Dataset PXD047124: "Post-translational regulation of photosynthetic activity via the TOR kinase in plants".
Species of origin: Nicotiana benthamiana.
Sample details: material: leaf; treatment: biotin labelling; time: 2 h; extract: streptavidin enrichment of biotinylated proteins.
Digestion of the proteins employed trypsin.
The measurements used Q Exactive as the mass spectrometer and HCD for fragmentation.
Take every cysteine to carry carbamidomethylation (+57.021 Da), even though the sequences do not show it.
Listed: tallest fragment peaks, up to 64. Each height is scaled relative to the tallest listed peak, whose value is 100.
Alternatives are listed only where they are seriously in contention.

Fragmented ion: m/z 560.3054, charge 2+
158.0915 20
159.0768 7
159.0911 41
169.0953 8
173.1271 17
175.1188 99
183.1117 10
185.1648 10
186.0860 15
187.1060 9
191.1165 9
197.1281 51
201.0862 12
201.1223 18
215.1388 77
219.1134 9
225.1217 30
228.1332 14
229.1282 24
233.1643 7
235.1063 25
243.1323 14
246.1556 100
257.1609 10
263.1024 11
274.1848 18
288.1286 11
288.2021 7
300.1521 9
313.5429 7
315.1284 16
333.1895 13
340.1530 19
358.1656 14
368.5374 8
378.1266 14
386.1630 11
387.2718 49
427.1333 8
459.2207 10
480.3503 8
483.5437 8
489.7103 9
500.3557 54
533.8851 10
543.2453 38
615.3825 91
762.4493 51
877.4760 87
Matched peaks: 175.12 [y1] | 274.18 [y2] | 387.27 [y3] | 500.36 [y4] | 615.38 [y5] | 762.45 [y6] | 877.48 [y7] | 243.13 [b2] | 158.09 [y1-NH3] | 257.16 [y2-NH3] | 225.12 [b2-H2O] | 340.15 [b3-H2O] | 215.14 [a2] | 235.11 [DF-CO internal] | 263.10 [DF internal] | 378.13 [DFD internal]
First choice: ELDFDILVR (confidence 99%)
PTMs: none
Elemental formula: C51H82N12O16
Theoretical neutral mass: 1118.5972 Da
Explained intensity: 55%
Bond coverage: 7 of 8
Measured neutral mass: 1118.596 Da